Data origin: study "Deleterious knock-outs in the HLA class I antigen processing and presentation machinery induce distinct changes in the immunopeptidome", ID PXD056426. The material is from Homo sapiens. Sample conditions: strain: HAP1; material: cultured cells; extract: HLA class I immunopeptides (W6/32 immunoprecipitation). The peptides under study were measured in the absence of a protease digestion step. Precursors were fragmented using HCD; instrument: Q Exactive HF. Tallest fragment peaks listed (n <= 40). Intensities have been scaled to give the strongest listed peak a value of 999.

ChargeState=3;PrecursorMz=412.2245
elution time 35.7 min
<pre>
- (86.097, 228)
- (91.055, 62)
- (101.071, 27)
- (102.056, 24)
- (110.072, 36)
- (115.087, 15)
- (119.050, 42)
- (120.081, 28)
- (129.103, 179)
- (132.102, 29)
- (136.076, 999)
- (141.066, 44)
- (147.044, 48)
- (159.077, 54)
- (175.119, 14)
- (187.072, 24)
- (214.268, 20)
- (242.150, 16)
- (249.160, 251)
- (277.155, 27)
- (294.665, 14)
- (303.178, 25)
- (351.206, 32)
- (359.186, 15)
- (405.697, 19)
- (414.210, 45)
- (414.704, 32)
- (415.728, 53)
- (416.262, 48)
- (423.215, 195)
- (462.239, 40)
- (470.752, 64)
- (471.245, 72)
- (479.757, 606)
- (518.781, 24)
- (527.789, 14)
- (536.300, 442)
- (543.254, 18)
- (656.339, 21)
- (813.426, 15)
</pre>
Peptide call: YLQEREQRL
Probability correct: 0.99
Modifications: none; Molecular formula: C53H87N17O17; Calculated mass: 1233.6466 Da; Mass error: +4.1 ppm; Cleavages seen: 6 of 8; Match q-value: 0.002; Source protein: Mitochondrial adenyl nucleotide antiporter SLC25A23 (SLC25A23, Q9BV35); Protein positions: 74-82; Residues whose order the peaks leave open: R5-E6, Q7-R8
Peak identities:
86.097: imm L/I
101.071: imm Q
102.056: imm E
132.102: y1
136.076: imm Y
242.150: LQ internal
249.160: a2
277.155: b2
351.206: y5 2+
414.210: QER internal
415.728: y6 2+
416.262: y3
470.752: y7-H2O 2+
471.245: y7-NH3 2+
479.757: y7 2+
527.789: y8-NH3 2+
536.300: y8 2+
543.254: QERE internal
813.426: y6-NH3